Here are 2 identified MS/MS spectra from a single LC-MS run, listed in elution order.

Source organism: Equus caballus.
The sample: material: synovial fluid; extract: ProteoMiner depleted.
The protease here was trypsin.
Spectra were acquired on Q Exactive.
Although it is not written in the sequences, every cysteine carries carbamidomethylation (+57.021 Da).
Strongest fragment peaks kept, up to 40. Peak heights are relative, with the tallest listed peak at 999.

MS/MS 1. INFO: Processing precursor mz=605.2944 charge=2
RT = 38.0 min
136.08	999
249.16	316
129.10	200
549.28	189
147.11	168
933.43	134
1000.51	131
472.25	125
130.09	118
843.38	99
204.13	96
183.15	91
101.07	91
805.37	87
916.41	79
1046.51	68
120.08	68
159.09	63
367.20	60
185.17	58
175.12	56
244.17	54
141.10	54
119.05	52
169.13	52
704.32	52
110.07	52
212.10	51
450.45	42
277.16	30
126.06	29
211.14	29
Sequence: YLQTVTDYGK with a sodium ion in place of a proton (+21.982 Da) (unlocalised) 90%
Neutral mass: 1208.574 Da
Annotation: imm. Q = 101.07, y1-H2O = 129.10, y1-NH3 = 130.09, imm. Y = 136.08, y1 = 147.11, y2 = 204.13, a2 = 249.16, b2 = 277.16, y3 = 367.20, y6 = 704.32, y7 = 805.37, b7 = 843.38, y8-NH3 = 916.41, y8 = 933.43, y9 = 1046.51

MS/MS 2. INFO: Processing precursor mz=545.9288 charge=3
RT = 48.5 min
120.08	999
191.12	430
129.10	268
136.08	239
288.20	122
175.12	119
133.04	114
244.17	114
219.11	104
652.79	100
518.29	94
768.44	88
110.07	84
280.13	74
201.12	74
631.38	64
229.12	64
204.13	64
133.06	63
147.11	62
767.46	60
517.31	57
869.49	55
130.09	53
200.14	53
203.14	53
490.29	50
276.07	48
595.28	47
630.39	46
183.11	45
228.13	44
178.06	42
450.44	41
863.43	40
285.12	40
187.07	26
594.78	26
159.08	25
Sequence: AFLDCCTHITQ(deam)LR 90%
Modified residues: deamidation on Q11; Error: +6.1 ppm; Neutral mass: 1634.765 Da
Annotation: imm. H = 110.07, imm. F = 120.08, imm. C(cam) = 133.04, y1 = 175.12, a2 = 191.12, LD-CO internal = 201.12, b2 = 219.11, LD internal = 229.12, DC internal = 276.07, y2 = 288.20, y4 = 518.29, y9²⁺ = 595.28, y5 = 631.38, y10²⁺ = 652.79, y6 = 768.44, y7 = 869.49